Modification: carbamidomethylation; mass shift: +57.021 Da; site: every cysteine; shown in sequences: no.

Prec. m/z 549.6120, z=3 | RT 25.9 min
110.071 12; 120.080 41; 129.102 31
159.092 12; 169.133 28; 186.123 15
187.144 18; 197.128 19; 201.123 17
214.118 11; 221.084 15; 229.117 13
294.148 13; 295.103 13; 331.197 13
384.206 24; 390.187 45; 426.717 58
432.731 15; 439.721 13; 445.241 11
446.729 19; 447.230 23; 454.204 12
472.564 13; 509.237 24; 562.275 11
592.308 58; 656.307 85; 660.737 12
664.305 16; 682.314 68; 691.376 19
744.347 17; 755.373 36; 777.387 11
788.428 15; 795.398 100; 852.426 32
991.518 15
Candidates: {"GGTTHLDLPVFNTM(+15.99)K": "99%"}
Modifications: oxidation on M14
Chemical formula: C72H115N19O23S
Error: +0.5 ppm
Explained intensity: 75%
Backbone bonds with an ion: 7 of 14
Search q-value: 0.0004
Precursor neutral mass: 1645.814 Da
Fragment matches:
110.071 12 "imm. H"; 120.080 41 "imm. F"; 129.102 31 "y1-H2O"
159.092 12 "unknown"; 169.133 28 "internal PV-CO"; 186.123 15 "unknown"
187.144 18 "unknown"; 197.128 19 "internal PV"; 201.123 17 "internal LD-CO"
214.118 11 "unknown"; 221.084 15 "unknown"; 229.117 13 "internal LD"
294.148 13 "y2"; 295.103 13 "unknown"; 331.197 13 "y3-CH4SO"
384.206 24 "unknown"; 390.187 45 "unknown"; 426.717 58 "y7++"
432.731 15 "unknown"; 439.721 13 "unknown"; 445.241 11 "y4-CH4SO"
446.729 19 "b9++"; 447.230 23 "unknown"; 454.204 12 "b5"
472.564 13 "unknown"; 509.237 24 "y4"; 562.275 11 "unknown"
592.308 58 "y5-CH4SO"; 656.307 85 "y5"; 660.737 12 "unknown"
664.305 16 "b7-H2O"; 682.314 68 "b7"; 691.376 19 "y6-CH4SO"
744.347 17 "unknown"; 755.373 36 "y6"; 777.387 11 "b8-H2O"
788.428 15 "y7-CH4SO"; 795.398 100 "b8"; 852.426 32 "y7"
991.518 15 "b10"

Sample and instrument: Sample conditions: material: biological traces on historical clothing; extract: SDS-PAGE single band, trypsin digest. Cleaved with trypsin. Instrument for these spectra: Orbitrap Astral.